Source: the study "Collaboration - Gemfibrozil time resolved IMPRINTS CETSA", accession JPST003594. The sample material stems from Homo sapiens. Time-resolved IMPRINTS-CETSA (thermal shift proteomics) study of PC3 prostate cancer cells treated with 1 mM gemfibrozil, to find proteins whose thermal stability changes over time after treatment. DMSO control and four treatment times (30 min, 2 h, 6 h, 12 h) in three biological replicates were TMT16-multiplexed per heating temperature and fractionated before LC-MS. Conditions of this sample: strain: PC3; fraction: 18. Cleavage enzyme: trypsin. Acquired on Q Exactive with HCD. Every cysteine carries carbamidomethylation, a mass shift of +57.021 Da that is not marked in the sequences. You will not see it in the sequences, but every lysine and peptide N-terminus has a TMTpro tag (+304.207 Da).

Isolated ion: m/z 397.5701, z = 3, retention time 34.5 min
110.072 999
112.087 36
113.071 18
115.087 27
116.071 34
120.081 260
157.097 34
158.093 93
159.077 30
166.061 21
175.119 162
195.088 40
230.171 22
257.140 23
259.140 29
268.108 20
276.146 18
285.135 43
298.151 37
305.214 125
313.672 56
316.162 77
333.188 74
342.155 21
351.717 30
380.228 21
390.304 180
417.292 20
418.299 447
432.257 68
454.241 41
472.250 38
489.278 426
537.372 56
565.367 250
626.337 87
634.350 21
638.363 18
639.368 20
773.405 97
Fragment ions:
y1+: 175.12
y3+: 333.19
y4+: 432.26
y5+: 489.28
y6+: 626.34
y6++: 313.67
y7+: 773.41
b1+: 418.30
b2+: 565.37
b3++: 351.72
b4++: 380.23
y1-NH3+: 158.09
y2-NH3+: 259.14
y3-NH3+: 316.16
y5-NH3+: 472.25
a1+: 390.30
a2+: 537.37
internal GV: 157.10
internal GT: 159.08
internal HG: 195.09
internal FH-CO: 257.14
internal FH: 285.14
internal FHG: 342.16
imm H: 110.07
imm R-NH3: 112.09
imm F: 120.08
tag ion: 305.21
Assignment: IFHGVGTR [0.99]
Modifications: only the fixed ones
Calculated monoisotopic mass: 1189.6892 Da
Error: -0.6 ppm
Intensity explained: 92%
Protein match: Mediator of DNA damage checkpoint protein 1 (MDC1, Q14676)
Location: 352-359
Protein's organism: Homo sapiens
Measured neutral mass: 1189.688 Da
Order not fixed by the main ion series: G6-T7